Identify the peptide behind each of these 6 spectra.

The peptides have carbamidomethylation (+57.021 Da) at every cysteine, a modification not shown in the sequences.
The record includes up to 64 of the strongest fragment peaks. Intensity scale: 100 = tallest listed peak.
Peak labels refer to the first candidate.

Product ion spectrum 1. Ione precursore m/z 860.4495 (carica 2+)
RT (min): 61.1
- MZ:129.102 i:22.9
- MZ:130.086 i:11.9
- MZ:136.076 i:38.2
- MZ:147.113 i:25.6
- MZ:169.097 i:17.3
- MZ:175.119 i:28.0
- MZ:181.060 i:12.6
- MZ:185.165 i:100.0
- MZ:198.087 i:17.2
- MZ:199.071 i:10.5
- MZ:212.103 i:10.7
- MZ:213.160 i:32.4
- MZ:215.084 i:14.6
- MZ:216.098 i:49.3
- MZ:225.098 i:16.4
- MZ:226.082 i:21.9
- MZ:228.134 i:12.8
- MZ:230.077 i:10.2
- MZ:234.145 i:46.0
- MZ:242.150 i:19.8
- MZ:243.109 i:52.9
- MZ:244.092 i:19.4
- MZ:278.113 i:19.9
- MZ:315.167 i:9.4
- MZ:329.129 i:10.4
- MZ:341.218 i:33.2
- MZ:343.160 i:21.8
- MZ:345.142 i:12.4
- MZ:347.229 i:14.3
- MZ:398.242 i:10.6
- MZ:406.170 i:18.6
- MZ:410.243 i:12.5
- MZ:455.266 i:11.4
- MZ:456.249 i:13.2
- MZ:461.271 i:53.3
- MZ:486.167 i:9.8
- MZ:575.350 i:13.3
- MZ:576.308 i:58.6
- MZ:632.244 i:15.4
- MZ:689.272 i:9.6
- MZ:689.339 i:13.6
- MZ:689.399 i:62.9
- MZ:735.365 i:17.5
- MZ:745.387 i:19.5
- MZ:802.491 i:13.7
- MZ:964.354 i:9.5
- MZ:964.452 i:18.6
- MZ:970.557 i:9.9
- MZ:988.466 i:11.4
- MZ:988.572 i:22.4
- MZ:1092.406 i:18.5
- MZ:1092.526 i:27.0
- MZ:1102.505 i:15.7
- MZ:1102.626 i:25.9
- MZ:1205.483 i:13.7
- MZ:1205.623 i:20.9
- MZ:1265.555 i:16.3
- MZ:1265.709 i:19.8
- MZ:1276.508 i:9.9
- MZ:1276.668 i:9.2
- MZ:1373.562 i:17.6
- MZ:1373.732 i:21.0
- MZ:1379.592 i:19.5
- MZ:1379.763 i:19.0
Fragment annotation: y1 +K 147.113 | y2 +S 234.145 | y3 +L 347.229 | y4 +N 461.271 | b2 +VI 213.160 | b3 +Q 341.218 | b4 +N 455.266 | y1-H2O 129.102 | y1-NH3 130.086 | a2 185.165 | int(NLS) 315.167 | int(IDN) 343.160 | int(QNY) 406.170 | Imm-Y 136.076
Suggested sequence: VIQNYNEGIIDNLSK (0.99)
Formula: C75H122N20O26
Share of listed intensity explained: 32%
Organism: Homo sapiens

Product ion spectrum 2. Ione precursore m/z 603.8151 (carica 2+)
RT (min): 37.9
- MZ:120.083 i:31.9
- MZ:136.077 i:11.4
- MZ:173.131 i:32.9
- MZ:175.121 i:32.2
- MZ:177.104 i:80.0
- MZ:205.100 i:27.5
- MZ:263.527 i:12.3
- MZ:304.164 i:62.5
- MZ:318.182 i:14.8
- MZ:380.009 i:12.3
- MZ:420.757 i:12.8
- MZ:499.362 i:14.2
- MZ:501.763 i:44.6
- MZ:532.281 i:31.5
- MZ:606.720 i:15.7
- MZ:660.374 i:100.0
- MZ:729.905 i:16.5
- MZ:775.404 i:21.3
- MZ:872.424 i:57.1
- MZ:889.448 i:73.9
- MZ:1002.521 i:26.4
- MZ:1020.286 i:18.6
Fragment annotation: y1 +R 175.121 | y2 +E 304.164 | y4 +VE 532.281 | y5 +K 660.374 | y6 +D 775.404 | y7 +N 889.448 | y8 +L 1002.521 | y8(2+) 501.763 | b2 +GF 205.100 | b3 +L 318.182 | y7-NH3 872.424 | a2 177.104 | Imm-F 120.083
Suggested sequence: GFLNDKVEER (0.99)
Formula: C52H83N15O18
Share of listed intensity explained: 80%
Organism: Homo sapiens

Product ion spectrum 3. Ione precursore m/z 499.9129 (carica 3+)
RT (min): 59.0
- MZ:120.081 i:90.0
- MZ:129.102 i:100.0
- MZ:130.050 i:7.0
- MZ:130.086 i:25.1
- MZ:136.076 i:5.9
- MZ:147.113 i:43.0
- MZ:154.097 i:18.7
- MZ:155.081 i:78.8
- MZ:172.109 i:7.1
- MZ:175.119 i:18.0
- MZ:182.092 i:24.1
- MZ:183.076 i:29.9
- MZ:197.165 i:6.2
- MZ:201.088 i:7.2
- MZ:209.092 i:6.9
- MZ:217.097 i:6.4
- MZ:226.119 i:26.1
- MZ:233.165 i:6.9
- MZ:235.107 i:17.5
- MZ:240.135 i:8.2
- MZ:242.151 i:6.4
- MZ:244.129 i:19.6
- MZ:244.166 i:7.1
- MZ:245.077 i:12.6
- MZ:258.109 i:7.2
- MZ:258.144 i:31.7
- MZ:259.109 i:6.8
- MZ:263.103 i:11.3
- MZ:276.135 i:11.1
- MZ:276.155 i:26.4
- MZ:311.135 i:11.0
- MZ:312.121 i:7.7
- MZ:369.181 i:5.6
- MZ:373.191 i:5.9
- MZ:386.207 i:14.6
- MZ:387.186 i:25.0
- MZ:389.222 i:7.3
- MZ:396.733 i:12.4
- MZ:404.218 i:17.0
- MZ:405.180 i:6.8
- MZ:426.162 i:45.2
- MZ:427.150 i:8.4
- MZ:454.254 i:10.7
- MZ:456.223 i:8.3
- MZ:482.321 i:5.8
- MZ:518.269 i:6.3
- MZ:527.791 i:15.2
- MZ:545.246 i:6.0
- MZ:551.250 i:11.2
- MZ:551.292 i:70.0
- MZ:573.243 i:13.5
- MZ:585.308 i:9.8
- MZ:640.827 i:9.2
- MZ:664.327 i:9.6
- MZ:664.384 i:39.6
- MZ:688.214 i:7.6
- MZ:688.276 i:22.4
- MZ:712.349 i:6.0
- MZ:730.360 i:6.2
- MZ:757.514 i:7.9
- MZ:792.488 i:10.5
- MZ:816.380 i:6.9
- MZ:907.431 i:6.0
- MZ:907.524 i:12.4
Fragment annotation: y1 +K 147.113 | y2 +E 276.155 | y3 +Q 404.218 | y4 +F 551.292 | y5 +L 664.384 | y6(2+) +K 396.733 | y7(2+) +D 454.254 | y8(2+) +F 527.791 | y9(2+) +D 585.308 | y1-H2O 129.102 | y1-NH3 130.086 | y2-H2O 258.144 | y3-H2O 386.207 | y3-NH3 387.186 | y10-H2O(2+) 640.827 | b2-H2O 182.092 | b2-NH3 183.076 | b3-H2O 311.135 | b3-NH3 312.121 | b4-H2O 426.162 | b4-NH3 427.150 | b5-H2O 573.243 | b6-H2O 688.276 | a2 172.109 | int(AE) 201.088 | int(QE) 258.109 | int(FQ) 276.135 | int(LFQ) 389.222 | int(FQE) 405.180 | int(LFQE) 518.269 | Imm-F 120.081
Suggested sequence: QAEDFDKLFQEK (0.99)
Formula: C67H100N16O23
Share of listed intensity explained: 66%
Organism: Homo sapiens

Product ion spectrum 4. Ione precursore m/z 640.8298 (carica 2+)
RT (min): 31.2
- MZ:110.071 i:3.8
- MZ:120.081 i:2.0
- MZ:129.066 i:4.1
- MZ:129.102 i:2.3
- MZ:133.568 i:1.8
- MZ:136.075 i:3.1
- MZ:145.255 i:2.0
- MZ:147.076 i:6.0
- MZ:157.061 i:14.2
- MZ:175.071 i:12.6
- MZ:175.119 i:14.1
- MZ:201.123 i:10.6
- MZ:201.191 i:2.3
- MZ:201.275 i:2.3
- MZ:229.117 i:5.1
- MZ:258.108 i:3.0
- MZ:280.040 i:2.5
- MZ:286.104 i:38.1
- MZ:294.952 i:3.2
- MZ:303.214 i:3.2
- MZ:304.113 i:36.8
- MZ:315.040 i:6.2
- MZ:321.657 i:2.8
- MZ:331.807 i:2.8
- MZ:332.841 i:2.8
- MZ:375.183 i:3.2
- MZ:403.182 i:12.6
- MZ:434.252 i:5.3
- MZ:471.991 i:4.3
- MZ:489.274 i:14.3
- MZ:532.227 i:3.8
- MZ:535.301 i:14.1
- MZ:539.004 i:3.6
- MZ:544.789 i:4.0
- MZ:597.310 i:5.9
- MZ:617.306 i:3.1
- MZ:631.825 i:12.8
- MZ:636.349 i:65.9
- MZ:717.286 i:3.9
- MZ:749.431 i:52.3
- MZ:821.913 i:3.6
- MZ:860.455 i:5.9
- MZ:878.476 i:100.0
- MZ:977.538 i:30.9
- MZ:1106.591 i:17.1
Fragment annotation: y1 +R 175.119 | y2 +K 303.214 | y3 +M 434.252 | y4 +T 535.301 | y5 +T 636.349 | y6 +I 749.431 | y7 +E 878.476 | y8 +V 977.538 | y8(2+) 489.274 | y9 +E 1106.591 | y10(2+) +S 597.310 | b2 +SS 175.071 | b3 +E 304.113 | b4 +V 403.182 | b5 +E 532.227 | y7-H2O 860.455 | y9-H2O(2+) 544.789 | b2-H2O 157.061 | b3-H2O 286.104 | a2 147.076 | precursor-H2O(2+) 631.825 | int(EV-CO) 201.123 | int(EV) 229.117
Suggested sequence: SSEVEITTMKR (0.99)
Formula: C52H93N15O20S
Share of listed intensity explained: 88%
Organism: Homo sapiens

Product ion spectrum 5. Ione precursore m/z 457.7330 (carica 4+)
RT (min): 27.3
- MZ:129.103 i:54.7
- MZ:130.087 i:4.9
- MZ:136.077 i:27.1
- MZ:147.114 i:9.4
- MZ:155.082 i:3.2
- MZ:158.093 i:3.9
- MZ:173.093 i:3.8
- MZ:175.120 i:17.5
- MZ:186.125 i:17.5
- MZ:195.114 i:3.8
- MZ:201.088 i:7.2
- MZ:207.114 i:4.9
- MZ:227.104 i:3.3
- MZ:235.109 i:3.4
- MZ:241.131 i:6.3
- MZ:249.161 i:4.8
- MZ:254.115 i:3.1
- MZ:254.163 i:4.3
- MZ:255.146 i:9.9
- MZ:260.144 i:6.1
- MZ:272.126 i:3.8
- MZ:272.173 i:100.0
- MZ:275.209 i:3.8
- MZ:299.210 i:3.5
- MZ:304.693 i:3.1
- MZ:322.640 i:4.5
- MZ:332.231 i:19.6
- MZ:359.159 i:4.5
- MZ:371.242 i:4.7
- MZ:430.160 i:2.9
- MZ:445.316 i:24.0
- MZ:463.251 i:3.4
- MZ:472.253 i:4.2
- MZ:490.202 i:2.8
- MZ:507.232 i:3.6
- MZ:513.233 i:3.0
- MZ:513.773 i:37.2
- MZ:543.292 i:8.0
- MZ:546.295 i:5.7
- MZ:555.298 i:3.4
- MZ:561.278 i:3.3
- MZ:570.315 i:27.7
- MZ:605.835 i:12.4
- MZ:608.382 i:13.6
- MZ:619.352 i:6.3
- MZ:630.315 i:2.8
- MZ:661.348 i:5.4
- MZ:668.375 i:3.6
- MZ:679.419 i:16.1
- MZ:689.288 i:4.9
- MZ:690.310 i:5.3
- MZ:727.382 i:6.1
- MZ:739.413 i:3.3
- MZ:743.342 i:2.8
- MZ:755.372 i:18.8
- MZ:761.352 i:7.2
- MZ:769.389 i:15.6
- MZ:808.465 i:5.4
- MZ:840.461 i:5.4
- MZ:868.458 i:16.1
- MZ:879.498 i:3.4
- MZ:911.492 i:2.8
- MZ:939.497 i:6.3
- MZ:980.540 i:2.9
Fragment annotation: y1 +R 175.120 | y2 +P 272.173 | y4 +AE 472.253 | y5 +A 543.292 | y7 +PE 769.389 | y8(2+) +R 463.251 | y9(2+) +T 513.773 | y10(2+) +L 570.315 | y11(2+) +A 605.835 | y13(2+) +DQ 727.382 | b2 +MK 260.144 | b4 +DD 490.202 | y1-NH3 158.093 | y2-H2O 254.163 | y2-NH3 255.146 | y12-NH3(2+) 661.348 | int(EA-CO) 173.093 | int(EA) 201.088 | int(PE) 227.104 | int(EAA-H2O) 254.115 | int(EAA) 272.126 | int(KDD) 359.159 | int(LTR) 371.242 | int(DDQA) 430.160
Suggested sequence: MKDDQALTRPEAAEPR (0.99)
Formula: C75H126N24O27S
Share of listed intensity explained: 46%
Organism: Homo sapiens

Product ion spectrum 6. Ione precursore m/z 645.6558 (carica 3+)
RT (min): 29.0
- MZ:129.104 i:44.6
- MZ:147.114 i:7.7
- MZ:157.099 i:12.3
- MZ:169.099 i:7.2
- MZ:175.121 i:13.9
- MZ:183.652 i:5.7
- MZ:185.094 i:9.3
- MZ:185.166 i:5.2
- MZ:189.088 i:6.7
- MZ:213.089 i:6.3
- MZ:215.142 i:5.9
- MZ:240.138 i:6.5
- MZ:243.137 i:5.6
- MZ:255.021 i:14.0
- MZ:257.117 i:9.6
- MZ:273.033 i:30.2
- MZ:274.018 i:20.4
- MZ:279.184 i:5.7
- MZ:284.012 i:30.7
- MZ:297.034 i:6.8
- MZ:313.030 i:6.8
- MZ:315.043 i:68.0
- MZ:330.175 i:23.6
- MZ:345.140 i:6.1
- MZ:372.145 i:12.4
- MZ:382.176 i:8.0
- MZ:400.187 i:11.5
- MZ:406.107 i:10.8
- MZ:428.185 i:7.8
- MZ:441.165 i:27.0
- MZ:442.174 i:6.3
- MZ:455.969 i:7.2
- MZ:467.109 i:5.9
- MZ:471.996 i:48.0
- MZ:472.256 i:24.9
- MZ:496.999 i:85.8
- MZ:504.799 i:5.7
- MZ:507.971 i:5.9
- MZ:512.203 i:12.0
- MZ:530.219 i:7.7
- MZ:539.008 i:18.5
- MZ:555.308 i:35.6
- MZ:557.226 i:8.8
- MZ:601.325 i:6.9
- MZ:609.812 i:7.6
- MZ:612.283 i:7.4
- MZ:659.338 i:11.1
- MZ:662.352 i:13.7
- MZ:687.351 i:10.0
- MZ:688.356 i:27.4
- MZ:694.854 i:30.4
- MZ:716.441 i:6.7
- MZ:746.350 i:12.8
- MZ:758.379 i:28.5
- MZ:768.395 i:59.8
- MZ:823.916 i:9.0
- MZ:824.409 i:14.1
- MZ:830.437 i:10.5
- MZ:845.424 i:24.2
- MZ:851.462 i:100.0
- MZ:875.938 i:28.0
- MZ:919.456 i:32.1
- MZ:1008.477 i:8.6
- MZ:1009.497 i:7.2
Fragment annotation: y1 +R 175.121 | y4 +PPW 555.308 | y7 +PAQ 851.462 | y11(2+) 662.352 | y13(2+) +PD 768.395 | y15(2+) +SQ 875.938 | y16(2+) +S 919.456 | b2 +PS 185.094 | b4 +SQ 400.187 | y14-NH3(2+) 823.916 | b4-H2O 382.176 | a2 157.099 | int(SQPD) 428.185 | int(PDSQE) 557.226
Suggested sequence: PSSQPDSQEKPAQPPWR (0.90)
Formula: C84H127N25O28
Share of listed intensity explained: 30%
Organism: Homo sapiens

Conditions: Taxon: Homo sapiens. Peptide fragmentation: HCD.